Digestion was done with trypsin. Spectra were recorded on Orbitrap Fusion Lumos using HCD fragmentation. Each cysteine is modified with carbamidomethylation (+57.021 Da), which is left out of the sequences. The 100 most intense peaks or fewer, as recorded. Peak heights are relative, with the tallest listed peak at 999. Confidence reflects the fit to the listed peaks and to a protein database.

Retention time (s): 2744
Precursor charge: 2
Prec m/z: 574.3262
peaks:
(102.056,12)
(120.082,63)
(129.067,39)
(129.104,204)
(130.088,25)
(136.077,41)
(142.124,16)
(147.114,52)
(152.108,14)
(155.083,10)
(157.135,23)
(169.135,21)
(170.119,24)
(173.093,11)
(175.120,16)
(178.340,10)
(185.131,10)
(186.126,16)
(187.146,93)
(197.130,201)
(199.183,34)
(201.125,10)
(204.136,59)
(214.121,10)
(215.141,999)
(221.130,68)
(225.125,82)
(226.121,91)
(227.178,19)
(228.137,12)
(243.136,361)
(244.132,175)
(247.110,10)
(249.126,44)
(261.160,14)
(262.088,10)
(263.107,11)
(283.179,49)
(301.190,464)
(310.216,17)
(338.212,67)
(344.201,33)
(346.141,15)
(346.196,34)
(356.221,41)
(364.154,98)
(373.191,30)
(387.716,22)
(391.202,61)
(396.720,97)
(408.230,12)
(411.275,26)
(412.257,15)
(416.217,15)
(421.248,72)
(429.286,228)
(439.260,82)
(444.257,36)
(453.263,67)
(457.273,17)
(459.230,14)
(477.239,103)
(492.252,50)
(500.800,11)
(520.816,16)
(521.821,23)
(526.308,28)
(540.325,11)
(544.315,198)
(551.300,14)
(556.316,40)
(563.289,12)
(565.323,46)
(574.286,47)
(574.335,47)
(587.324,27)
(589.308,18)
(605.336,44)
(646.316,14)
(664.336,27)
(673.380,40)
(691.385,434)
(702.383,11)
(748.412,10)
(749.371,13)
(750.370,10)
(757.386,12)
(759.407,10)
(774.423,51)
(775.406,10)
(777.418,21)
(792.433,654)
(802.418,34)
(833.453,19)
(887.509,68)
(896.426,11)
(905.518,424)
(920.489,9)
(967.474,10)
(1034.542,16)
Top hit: EILTFDKPGK
P(correct): 0.99
Modified residues: none | Formula: C53H86N12O16 | Calculated mass: 1146.6285 Da | Explained intensity: 81% | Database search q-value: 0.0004 | Precursor neutral mass: 1146.638 Da | Order taken from the database: E1-I2
Fragment annotation:
mz,ion
215.141,a2
792.433,y7
301.190,y3
691.385,y6
905.518,y8
243.136,b2
429.286,y4
129.104,y1-H2O
544.315,y5
244.132,internal DK
477.239,internal LTFD
364.154,internal TFD
396.720,y7^2
225.125,b2-H2O
439.260,b4-H2O
887.509,y8-H2O
221.130,internal TF-CO
338.212,b3-H2O
453.263,y8^2
120.082,imm. F
391.202,internal FDK
204.136,y2
147.114,y1
774.423,y7-H2O
492.252,internal TFDK
283.179,y3-H2O
565.323,parent-H2O^2
249.126,internal TF
356.221,b3
673.380,y6-H2O
444.257,y8-H2O^2
346.196,y6^2
199.183,internal IL-CO
526.308,y5-H2O
411.275,y4-H2O
130.088,y1-NH3
387.716,y7-H2O^2
227.178,internal IL
457.273,b4
186.126,y2-H2O
412.257,y4-NH3
346.141,internal TFD-H2O
102.056,a1
500.800,y9-H2O^2
263.107,internal FD
775.406,y7-NH3
155.083,internal PG